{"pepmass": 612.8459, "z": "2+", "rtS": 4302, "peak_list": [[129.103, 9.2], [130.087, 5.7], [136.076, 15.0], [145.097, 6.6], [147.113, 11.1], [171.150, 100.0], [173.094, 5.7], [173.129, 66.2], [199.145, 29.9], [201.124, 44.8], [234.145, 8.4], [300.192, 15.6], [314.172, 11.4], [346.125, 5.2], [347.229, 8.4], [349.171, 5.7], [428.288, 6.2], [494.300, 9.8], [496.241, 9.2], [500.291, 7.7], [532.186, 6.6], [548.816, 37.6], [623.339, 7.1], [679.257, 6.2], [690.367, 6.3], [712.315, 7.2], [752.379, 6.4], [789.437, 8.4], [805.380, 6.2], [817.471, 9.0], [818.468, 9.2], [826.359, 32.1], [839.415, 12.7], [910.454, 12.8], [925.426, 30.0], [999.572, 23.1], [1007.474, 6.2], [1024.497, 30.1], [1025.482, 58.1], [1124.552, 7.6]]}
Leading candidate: AGPPLVAEETIK
Conf.: 90%
Mods: none; Molecular formula: C55H93N13O18; Calculated monoisotopic mass: 1223.6762 Da; Explained intensity: 15%; Precursor neutral mass: 1223.677 Da
Ion assignments: {"y1": 147.113, "y6": 690.367, "y7": 789.437, "y9": 999.572, "y9 2+": 500.291, "y10 2+": 548.816, "y1-H2O": 129.103, "y1-NH3": 130.087}

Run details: Digested with trypsin. Frag. method: HCD.